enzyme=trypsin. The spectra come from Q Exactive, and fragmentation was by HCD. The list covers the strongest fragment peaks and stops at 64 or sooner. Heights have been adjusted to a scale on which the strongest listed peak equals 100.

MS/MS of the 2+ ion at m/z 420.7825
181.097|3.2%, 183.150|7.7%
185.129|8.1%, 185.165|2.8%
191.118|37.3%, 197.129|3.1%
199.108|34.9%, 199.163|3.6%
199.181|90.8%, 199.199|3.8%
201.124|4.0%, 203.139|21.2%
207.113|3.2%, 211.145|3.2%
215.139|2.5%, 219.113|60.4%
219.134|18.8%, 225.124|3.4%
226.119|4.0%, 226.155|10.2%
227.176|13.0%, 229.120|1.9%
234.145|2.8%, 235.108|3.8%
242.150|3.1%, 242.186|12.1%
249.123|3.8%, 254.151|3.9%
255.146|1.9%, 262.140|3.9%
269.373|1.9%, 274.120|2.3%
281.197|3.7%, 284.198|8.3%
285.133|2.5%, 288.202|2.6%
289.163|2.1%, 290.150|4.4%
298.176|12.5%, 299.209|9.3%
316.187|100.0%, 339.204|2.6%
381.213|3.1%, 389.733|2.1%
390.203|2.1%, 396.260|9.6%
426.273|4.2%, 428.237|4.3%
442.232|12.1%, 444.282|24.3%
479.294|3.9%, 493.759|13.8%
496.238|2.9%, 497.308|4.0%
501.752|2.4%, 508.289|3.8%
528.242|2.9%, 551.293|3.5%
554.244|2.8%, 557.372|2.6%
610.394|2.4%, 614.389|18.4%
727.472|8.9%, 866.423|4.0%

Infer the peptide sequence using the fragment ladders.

Precursor at m/z 420.7825 and 2+, hence neutral mass 839.550 Da.

y ions, from the C-terminus, starting at water plus a proton (19.018):
y2 219.134: +200.116 = a gap that could be L/I + S, or T + V
y3 316.187: +97.053 = P
y4 444.282: +128.095 = K
y5 557.372: +113.090 = L/I
y6 614.389: +57.017 = G
y7 727.472: +113.083 = L/I
Going from the last y ion to the whole peptide (MH+): 113.09 = L/I

b series, reading in from the N-terminus, initial value a proton (1.007):
b2 227.176: +226.169 = perhaps L/I + L/I
b3 284.198: +57.022 = G

Sequence with mass gaps: LLGLKP<200.116>. I and L are not distinguished.

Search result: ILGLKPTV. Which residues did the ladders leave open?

200.116 Da is TV, whose residues add up to 200.116.
Its calculated mass is 839.548 Da, and the precursor gives 839.550.

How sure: 0.99
Annotated peaks: 181.097 = int(PT-18); 199.108 = int(PT); 199.181 = a2; 201.124 = y2-18; 219.134 = y2; 226.155 = int(KP); 227.176 = b2; 242.186 = int(LK); 284.198 = b3; 298.176 = y3-18; 299.209 = int(GLK); 316.187 = y3; 396.260 = int(GLKP); 426.273 = y4-18; 444.282 = y4; 557.372 = y5; 614.389 = y6; 727.472 = y7